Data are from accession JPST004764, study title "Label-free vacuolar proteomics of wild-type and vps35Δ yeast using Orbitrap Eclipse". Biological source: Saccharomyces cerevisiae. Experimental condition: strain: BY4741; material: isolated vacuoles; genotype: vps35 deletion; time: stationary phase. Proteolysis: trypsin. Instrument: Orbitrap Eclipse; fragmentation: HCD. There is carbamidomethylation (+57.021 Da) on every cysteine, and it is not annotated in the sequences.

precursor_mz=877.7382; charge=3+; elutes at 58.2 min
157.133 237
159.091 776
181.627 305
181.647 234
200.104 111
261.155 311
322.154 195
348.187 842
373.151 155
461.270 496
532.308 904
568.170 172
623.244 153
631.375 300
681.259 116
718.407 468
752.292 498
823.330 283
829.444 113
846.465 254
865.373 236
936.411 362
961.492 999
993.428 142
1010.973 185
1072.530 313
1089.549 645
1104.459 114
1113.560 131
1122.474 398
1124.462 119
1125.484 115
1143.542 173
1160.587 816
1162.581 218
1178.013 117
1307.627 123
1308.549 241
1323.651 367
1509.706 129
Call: AIDCYELAGEWYAQDQSVALSNK - confident
Molecular formula: C115H171N29O40S
Intensity explained: 81%
Backbone bonds with an ion: 17 of 22
Species: Saccharomyces cerevisiae
Observed mass: 2630.193 Da
Order not fixed by the main ion series: A1-Y5, N22-K23
Explained peaks:
961.492  y9
532.308  y5
348.187  y3
1160.587  y11
159.091  Imm-W
1089.549  y10
752.292  b6
461.270  y4
718.407  y7
1122.474  b10
1323.651  y12
936.411  b8
1072.530  y10-17
261.155  y2
631.375  y6
846.465  y8
1308.549  b11
157.133  a2
865.373  b7
568.170  int. DCYE
373.151  int. GEW
623.244  b5
993.428  b9
1104.459  b10-18
829.444  y8-17
200.104  int. AQ